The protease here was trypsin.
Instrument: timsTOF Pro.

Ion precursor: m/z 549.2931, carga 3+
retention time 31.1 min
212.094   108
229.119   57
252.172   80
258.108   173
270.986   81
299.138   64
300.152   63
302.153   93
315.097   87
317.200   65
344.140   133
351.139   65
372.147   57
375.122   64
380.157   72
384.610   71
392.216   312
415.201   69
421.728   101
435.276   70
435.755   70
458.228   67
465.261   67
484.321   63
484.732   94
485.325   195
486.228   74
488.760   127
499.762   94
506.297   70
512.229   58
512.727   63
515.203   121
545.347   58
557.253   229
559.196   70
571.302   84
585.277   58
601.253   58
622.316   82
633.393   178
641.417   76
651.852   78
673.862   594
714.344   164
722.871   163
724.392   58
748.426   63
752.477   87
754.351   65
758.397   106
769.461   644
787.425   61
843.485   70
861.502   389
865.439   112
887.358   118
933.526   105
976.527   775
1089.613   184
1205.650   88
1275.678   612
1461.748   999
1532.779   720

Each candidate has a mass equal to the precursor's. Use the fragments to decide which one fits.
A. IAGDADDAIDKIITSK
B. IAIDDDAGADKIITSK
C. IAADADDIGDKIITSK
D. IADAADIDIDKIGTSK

Choose D, IADAADIDIDKIGTSK. Series b and y, matched ions: 2 for A, 3 for B, 6 for C and 15 for D.

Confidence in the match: 99%
Fragment annotation: y4 = 392.216 | y6 = 633.393 | y6++ = 317.200 | y7 = 748.426 | y8 = 861.502 | y9 = 976.527 | y9++ = 488.760 | y10 = 1089.613 | y12 = 1275.678 | y13++ = 673.862 | y14 = 1461.748 | y15 = 1532.779 | b3 = 300.152 | b6 = 557.253 | b11++ = 571.302 | y8-H2O = 843.485 | y14-NH3++ = 722.871 | internal DI = 229.119 | internal ADA = 258.108